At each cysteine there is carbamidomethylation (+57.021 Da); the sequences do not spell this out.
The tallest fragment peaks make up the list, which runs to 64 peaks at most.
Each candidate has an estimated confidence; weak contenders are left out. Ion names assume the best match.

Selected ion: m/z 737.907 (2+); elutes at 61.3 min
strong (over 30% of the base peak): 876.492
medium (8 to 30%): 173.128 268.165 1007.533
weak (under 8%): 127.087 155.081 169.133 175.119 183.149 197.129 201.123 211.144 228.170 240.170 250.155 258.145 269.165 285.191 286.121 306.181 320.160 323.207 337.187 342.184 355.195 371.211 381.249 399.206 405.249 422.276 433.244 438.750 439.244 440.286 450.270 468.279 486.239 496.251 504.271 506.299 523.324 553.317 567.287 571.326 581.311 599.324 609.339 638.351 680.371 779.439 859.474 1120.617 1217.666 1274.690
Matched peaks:
int(GP-CO) 127.087
int(GP) 155.081
int(PV-CO) 169.133
a2 173.128
y1 175.119
int(PL-CO) 183.149
int(PV) 197.129
b2 201.123
int(PL) 211.144
b3 258.145
int(IGP) 268.165
b4-H2O 337.187
int(PLM) 342.184
b4 355.195
int(IGPL) 381.249
int(GPLM) 399.206
y8++ 438.750
a5 440.286
b5-H2O 450.270
b5 468.279
y4 496.251
y9++ 504.271
y5 567.287
a6 571.326
b6-H2O 581.311
b6 599.324
y11++ 609.339
y6 680.371
y7 779.439
y8-NH3 859.474
y8 876.492
y9 1007.533
y10 1120.617
y11 1217.666
y12 1274.690
Sequence: SIGPLMPVLAGTYR
Confidence: 99%
Calculated mass: 1473.8014 Da | Backbone bonds with an ion: 10 of 13 | Source protein: Killer cell immunoglobulin-like receptor 3DL2 (KIR3DL2, P43630) | Residues the ladder does not order: S1-I2, G11-Y13

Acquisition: The material is from Homo sapiens. Fragmentation: HCD.